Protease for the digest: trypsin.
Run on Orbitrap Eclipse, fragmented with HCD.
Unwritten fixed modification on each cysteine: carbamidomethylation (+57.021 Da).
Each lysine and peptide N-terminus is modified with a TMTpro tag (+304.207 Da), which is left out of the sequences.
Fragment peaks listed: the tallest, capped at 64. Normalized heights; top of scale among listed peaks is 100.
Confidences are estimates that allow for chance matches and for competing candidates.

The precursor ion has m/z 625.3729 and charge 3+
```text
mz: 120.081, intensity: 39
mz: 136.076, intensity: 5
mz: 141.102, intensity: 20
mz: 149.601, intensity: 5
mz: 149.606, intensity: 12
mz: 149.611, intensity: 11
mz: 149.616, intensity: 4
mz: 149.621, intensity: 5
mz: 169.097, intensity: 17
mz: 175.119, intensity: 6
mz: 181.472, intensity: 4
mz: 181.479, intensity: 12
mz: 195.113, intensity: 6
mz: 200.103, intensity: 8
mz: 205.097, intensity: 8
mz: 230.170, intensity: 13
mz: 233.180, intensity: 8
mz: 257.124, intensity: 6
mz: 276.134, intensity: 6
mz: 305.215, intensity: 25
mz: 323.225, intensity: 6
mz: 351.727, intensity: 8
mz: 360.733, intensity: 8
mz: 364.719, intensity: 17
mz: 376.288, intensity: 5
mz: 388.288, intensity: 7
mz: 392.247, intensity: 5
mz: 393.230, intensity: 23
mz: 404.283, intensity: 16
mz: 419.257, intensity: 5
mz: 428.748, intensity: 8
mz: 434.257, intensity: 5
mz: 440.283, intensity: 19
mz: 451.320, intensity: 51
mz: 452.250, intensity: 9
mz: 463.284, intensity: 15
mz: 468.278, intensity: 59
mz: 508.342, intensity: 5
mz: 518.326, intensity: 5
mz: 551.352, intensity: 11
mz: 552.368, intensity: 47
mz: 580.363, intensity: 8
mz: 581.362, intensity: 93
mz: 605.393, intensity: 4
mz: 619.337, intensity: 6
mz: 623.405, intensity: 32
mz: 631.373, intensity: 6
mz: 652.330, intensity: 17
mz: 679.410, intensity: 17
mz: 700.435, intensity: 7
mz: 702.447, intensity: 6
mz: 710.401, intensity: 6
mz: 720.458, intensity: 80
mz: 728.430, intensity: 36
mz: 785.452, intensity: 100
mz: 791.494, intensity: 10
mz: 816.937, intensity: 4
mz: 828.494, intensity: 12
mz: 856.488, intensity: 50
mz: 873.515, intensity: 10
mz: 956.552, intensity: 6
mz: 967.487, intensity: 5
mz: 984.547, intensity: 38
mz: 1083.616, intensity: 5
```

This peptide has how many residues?
Its length is 12 residues.

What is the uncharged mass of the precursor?
Subtract 1.00728 from the m/z and multiply the result by 3: 1873.097 Da.

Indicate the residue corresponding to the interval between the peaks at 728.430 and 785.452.
Peak-to-peak difference 57.022; matches glycine (G), residue mass 57.021.

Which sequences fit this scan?
YIFGAQVAPATK (99%)

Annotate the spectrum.
120.081  imm. F
136.076  imm. Y
141.102  int(AP-28)
169.097  int(AP)
200.103  int(AQ)
205.097  int(FG)
257.124  int(GAQ)
276.134  int(FGA)
305.215  tag ion
351.727  y4-18^2
360.733  y4^2
440.283  a1
451.320  y1
468.278  b1
552.368  y2
581.362  b2
605.393  y3-18
623.405  y3
700.435  a3
702.447  y4-18
720.458  y4
728.430  b3
785.452  b4
791.494  y5
828.494  a5
856.488  b5
956.552  a6
984.547  b6
1083.616  b7